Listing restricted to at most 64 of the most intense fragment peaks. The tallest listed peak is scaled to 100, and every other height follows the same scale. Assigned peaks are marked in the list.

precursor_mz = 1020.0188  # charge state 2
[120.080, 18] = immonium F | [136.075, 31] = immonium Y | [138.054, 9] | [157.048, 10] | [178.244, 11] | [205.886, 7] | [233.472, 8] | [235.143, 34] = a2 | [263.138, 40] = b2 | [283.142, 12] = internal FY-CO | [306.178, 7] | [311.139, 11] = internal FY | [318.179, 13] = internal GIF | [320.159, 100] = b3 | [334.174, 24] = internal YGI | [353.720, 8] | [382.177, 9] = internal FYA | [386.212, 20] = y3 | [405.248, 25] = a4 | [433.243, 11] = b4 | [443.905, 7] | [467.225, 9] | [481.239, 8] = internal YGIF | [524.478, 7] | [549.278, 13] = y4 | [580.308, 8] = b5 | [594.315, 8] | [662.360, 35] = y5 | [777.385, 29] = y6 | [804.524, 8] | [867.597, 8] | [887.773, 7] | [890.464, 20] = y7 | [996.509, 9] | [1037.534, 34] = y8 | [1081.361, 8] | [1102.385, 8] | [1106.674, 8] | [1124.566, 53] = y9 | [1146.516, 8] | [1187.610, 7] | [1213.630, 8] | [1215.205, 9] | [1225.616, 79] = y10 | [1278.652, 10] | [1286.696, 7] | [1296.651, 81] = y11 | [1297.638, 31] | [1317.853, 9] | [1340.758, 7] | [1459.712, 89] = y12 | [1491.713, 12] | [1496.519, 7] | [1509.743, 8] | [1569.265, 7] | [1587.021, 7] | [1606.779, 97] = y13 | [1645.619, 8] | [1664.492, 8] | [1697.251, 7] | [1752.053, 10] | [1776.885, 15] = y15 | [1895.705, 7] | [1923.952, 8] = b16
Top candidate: VYGIFYATSFLDLYRNP - very high
Modified residues: none
Elemental formula: C99H139N21O26
Error: +1.5 ppm
Intensity explained: 74%
Bonds covered: 14 of 16
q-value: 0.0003
Source protein: Sortilin-related receptor (SORL1, Q92673)
Protein positions: 1869-1885
Species: Homo sapiens
Neutral mass: 2038.023 Da

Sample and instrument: The sample is from Homo sapiens. Sample conditions: material: tumor tissue; clinical group: clear cell renal cell carcinoma; extract: HLA class II peptides (Tü39 and L243 immunoprecipitation). Note that the peptides were measured with no protease digestion. Run on LTQ Orbitrap, fragmented with HCD.